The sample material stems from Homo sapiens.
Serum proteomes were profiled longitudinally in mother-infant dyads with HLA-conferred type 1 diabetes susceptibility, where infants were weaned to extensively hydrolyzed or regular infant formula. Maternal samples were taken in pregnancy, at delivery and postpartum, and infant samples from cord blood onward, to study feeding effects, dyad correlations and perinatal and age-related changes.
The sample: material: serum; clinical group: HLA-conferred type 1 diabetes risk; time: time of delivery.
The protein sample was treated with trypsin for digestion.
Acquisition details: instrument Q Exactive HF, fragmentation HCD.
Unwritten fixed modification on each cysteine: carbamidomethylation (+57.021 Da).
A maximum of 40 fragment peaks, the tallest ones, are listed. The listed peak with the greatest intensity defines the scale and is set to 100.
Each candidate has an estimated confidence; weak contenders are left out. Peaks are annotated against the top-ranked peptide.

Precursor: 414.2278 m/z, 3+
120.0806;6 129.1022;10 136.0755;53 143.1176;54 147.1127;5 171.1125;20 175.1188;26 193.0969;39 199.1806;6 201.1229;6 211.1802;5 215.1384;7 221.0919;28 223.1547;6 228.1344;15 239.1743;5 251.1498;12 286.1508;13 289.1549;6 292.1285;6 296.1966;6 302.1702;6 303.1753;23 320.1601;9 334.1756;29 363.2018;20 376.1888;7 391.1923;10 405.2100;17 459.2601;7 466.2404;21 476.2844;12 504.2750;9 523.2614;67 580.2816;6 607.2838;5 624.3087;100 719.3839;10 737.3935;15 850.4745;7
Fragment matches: 136.0755 (immonium Y), 143.1176 (a2), 171.1125 (b2), 175.1188 (y1), 193.0969 (internal GY-CO), 215.1384 (internal IT), 221.0919 (internal GY), 228.1344 (b3), 286.1508 (y2-NH3), 292.1285 (internal YQ), 303.1753 (y2), 320.1601 (internal VGY), 334.1756 (internal GYL), 363.2018 (a4), 391.1923 (b4), 466.2404 (y3), 523.2614 (y4), 607.2838 (y5-NH3), 624.3087 (y5), 719.3839 (y6-H2O), 737.3935 (y6), 850.4745 (y7)
Hits:
1) AVGYLITGYQR | firm
Mods: none; Source protein: Pregnancy zone protein (PZP, P20742); Taxon: Homo sapiens; Precursor neutral mass: 1239.662 Da